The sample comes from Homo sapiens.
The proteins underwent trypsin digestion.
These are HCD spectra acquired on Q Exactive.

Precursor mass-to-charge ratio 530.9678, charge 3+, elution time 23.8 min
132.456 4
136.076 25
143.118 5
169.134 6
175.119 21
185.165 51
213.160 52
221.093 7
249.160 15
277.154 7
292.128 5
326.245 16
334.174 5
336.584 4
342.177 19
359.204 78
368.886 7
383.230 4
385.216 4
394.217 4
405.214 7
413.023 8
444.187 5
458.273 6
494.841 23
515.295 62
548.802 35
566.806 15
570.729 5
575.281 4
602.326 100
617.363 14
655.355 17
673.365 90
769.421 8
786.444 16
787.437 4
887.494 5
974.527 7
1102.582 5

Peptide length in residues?
It contains 15 residues.

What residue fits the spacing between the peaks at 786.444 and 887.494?
Peak-to-peak difference 101.050; matches threonine (T), residue mass 101.048.

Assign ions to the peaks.
ion	m/z
y6+	602.326
y7+	673.365
y3+	359.204
y5+	515.295
imm Y	136.076
y1+	175.119
y3-NH3+	342.177
y7-H2O+	655.355
y8+	786.444
int. IY-CO	249.160
y8-NH3+	769.421
int. IY	277.154
y10+	974.527
y4+	458.273
y9+	887.494
y8-NH3++	385.216

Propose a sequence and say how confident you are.
LIYRASTLASGVPSR (90%)

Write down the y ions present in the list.
y1, y3, y4, y5, y6, y7, y8, y9 and y10.